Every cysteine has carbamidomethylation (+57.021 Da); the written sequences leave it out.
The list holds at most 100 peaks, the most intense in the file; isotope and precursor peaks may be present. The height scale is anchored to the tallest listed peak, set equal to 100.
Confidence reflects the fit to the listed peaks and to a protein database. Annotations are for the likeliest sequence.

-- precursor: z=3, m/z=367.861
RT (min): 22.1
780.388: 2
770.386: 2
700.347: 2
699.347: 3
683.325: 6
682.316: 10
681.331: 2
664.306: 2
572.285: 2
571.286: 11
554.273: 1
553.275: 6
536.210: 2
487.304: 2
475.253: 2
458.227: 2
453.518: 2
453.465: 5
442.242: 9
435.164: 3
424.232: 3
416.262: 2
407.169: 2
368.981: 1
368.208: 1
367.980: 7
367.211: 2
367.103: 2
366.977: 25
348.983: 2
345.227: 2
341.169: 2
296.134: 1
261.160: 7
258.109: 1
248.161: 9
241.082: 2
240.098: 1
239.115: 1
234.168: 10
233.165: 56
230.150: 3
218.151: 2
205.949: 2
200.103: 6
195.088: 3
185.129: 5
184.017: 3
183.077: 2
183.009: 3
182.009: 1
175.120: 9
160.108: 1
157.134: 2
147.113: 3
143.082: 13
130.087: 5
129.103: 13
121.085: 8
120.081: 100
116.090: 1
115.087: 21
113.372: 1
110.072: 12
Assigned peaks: 120.081 F immonium, 233.165 a2, 115.087 internal AA-CO, 129.103 y1-H2O, 143.082 internal AA, 110.072 H immonium, 571.286 y5, 682.316 y6-NH3, 234.168 a2 13C, 442.242 y4, 248.161 y2, 121.085 F immonium 13C, 261.160 b2, 200.103 internal AQ, 683.325 y6-NH3 13C, 553.275 y5-H2O, 130.087 y1-NH3, 185.129 internal IA, 147.113 y1, 230.150 y2-H2O, 699.347 y6, 195.088 internal GH, 424.232 y4-H2O, 157.134 internal IA-CO, 681.331 y6-H2O, 770.386 y7, 367.211 y3-H2O, 700.347 y6 13C, 572.285 y5 13C, 341.169 y6-H2O++, 239.115 internal HT, 240.098 internal QE-H2O, 258.109 internal QE, 296.134 internal GHT, 116.090 internal AA-CO 13C
Best candidate: FIAAQEGHTK, 99%
Modified residues: none
Theoretical neutral mass: 1100.5615 Da
Share of listed intensity explained: 78%
Bond coverage: 7 of 9
Protein: Ankyrin repeat and SOCS box protein 3 (ASB3, Q9Y575)
Species: Homo sapiens
Observed mass: 1100.561 Da
Residues the ladder does not order: F1-I2, G7-H8

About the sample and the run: Sample origin: Homo sapiens. The data were collected using HCD fragmentation.